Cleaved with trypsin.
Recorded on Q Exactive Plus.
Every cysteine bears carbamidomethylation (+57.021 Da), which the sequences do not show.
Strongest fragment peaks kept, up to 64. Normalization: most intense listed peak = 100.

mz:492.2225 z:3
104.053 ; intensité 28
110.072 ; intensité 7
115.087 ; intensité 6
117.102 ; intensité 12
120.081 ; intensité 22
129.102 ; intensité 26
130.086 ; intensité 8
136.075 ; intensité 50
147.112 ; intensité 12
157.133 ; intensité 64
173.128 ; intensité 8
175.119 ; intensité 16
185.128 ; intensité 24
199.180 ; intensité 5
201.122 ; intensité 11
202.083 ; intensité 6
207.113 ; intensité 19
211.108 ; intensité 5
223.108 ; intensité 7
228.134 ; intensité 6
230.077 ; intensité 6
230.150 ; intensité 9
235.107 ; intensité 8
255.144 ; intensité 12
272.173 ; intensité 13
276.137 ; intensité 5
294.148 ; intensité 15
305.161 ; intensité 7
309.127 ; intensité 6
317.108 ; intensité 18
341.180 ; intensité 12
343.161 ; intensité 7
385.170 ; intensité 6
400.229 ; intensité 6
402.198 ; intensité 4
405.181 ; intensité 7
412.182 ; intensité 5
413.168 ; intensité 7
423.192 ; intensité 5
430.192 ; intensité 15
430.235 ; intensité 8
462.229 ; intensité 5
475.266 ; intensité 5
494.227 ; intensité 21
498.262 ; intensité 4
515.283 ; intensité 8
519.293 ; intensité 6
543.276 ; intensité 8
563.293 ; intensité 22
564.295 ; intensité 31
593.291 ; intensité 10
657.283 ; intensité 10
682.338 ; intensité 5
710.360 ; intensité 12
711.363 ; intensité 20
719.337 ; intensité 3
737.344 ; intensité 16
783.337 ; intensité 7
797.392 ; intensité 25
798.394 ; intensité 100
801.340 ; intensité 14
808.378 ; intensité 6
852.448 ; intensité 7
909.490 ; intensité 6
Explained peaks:
- M immonium, 104.053
- y1-H2O, 129.102
- y1-NH3, 130.086
- Y immonium, 136.075
- y1, 147.112
- a2, 173.128
- b2, 201.122
- y2-CH4SO, 230.150
- y2-H2O, 276.137
- y2, 294.148
- int SND, 317.108
- int NDL, 343.161
- a4, 402.198
- y3-H2O, 405.181
- b4-H2O, 412.182
- b4-NH3, 413.168
- y3, 423.192
- b4, 430.192
- y4, 494.227
- a5, 515.283
- b5, 543.276
- y5-CH4SO, 593.291
- y5, 657.283
- y7-CH4SO, 737.344
- y7-H2O, 783.337
- y7, 801.340
Proposed peptide: LSNDLMGSYAEM(+15.99)K
Probability: 99%
Other possibilities: none
Chemical formula: C61H99N15O23S2; Error: -1.6 ppm; Bonds covered: 9 of 12
Probable second peptide in the scan: ALSFYQPR, 2+, precursor 491.26. Ions: y1 175.119, b2 185.128, y2 272.173, y3 400.229, y4 563.293, y5 710.360, y6 797.392